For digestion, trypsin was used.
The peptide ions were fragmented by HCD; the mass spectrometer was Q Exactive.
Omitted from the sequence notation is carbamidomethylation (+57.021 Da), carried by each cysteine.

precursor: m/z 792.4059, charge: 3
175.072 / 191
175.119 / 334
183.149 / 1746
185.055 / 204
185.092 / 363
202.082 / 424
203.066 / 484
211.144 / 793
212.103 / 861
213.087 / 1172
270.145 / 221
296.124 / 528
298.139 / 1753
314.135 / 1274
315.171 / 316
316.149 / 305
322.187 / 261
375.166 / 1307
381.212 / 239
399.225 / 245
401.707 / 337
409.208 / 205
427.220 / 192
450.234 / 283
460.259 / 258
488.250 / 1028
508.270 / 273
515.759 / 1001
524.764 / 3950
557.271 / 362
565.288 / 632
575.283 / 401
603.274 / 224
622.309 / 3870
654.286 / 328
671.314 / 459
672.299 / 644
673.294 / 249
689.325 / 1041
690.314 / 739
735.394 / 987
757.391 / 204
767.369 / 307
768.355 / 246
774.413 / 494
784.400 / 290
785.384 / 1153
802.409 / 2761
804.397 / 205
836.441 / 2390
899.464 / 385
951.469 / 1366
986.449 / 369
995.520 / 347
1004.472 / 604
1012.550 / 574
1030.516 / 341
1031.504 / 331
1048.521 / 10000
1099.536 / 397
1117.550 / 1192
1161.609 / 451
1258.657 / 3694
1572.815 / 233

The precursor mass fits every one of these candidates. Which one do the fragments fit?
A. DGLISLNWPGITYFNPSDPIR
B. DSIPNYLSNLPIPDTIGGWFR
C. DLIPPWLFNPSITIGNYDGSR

DSIPNYLSNLPIPDTIGGWFR, candidate B. Number of matched b and y ions: 3 for A, 18 for B and 1 for C.

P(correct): 99%
Peak identities: y1 175.119; y2 322.187; y3 508.270; y4 565.288; y5 622.309; y6 735.394; y7 836.441; y8 951.469; y9 1048.521; y9²⁺ 524.764; y10 1161.609; y11 1258.657; y14 1572.815; b2 203.066; b3 316.149; b6 690.314; b9 1004.472; b10 1117.550; y9-H2O²⁺ 515.759; b2-H2O 185.055; b3-H2O 298.139; b6-H2O 672.299; b7-H2O 785.384; b9-H2O 986.449; b10-H2O 1099.536; a2 175.072; int(IP-CO) 183.149; int(PD-CO) 185.092; int(SN) 202.082; int(IP) 211.144; int(PN) 212.103; int(PD) 213.087; int(PDT-H2O) 296.124; int(PDT) 314.135; int(PNY) 375.166; int(IPDT) 427.220; int(IPNY) 488.250; int(PNYLS) 575.283; int(PNYLSN) 689.325